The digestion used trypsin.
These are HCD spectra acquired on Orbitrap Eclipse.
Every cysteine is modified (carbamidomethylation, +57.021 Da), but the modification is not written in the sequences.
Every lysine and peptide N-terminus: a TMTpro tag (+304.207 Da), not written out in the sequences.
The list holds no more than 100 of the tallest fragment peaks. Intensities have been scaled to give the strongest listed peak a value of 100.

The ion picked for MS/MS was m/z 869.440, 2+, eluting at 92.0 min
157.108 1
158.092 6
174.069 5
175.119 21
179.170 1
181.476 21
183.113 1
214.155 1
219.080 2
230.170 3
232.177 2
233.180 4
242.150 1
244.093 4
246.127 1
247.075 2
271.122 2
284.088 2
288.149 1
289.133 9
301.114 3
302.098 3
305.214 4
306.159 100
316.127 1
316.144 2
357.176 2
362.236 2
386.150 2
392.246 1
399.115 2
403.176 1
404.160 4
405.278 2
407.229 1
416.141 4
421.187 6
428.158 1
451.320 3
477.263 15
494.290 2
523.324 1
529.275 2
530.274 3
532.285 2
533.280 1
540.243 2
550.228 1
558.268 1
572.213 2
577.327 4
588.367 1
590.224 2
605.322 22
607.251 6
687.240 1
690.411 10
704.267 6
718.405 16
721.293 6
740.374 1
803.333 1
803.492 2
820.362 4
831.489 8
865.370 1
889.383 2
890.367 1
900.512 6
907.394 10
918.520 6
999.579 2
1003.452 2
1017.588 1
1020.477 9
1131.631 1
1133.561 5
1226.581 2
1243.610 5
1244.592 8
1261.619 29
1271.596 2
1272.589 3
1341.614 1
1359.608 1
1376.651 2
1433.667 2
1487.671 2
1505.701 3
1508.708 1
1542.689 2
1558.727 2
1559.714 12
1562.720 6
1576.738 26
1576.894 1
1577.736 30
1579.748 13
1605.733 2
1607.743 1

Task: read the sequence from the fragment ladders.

With a charge of 2+, the precursor at m/z 869.440 amounts to 1736.865 Da as a neutral molecule.

Reading from the C-terminal end, the y series starts at water plus a proton (19.018):
y1 175.119: +156.101 = R
y2 306.159: +131.040 = M
y3 421.187: +115.028 = D
y4 550.228: +129.041 = E
y5 607.251: +57.023 = G
y6 721.293: +114.042 = N
y7 820.362: +99.069 = V
y8 907.394: +87.032 = S
y9 1020.477: +113.083 = L/I
y10 1133.561: +113.084 = L/I
y11 1261.619: +128.058 = Q
y12 1376.651: +115.032 = D
End of the y ladder to MH+: 361.22 = G with the terminal +304.21

b ladder, starting at 1.007 for a proton, read from the N-terminus:
b1 362.236: +361.229 = G with the terminal +304.21
b2 477.263: +115.027 = D
b3 605.322: +128.059 = Q
b4 718.405: +113.083 = L/I
b5 831.489: +113.084 = L/I
b6 918.520: +87.031 = S
b7 1017.588: +99.068 = V
b8 1131.631: +114.043 = N

The peptide in the match is GDQILSVNGEDMR, at 1736.869 Da by calculation. These steps cannot tell L from I.

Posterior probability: 99%
Fragment ions: 157.108 is y1-H2O; 158.092 is y1-NH3; 175.119 is y1; 214.155 is internal-QI-CO; 219.080 is internal-DM-CO; 242.150 is internal-QI; 244.093 is internal-DQ; 247.075 is internal-DM; 284.088 is internal-GED-H2O; 288.149 is y2-H2O; 289.133 is y2-NH3; 301.114 is internal-NGE; 302.098 is internal-GED; 305.214 is intact tag; 306.159 is y2; 357.176 is internal-DQI; 362.236 is b1; 403.176 is y3-H2O; 404.160 is y3-NH3; 416.141 is internal-NGED; 421.187 is y3; 477.263 is b2; 550.228 is y4; 577.327 is a3; 590.224 is y5-NH3; 605.322 is b3; 607.251 is y5; 690.411 is a4; 704.267 is y6-NH3; 718.405 is b4; 721.293 is y6; 803.333 is y7-NH3; 803.492 is a5; 820.362 is y7; 831.489 is b5; 889.383 is y8-H2O; 890.367 is y8-NH3; 900.512 is b6-H2O; 907.394 is y8; 918.520 is b6; 999.579 is b7-H2O; 1003.452 is y9-NH3; 1017.588 is b7; 1020.477 is y9; 1131.631 is b8; 1133.561 is y10; 1243.610 is y11-H2O; 1244.592 is y11-NH3; 1261.619 is y11; 1376.651 is y12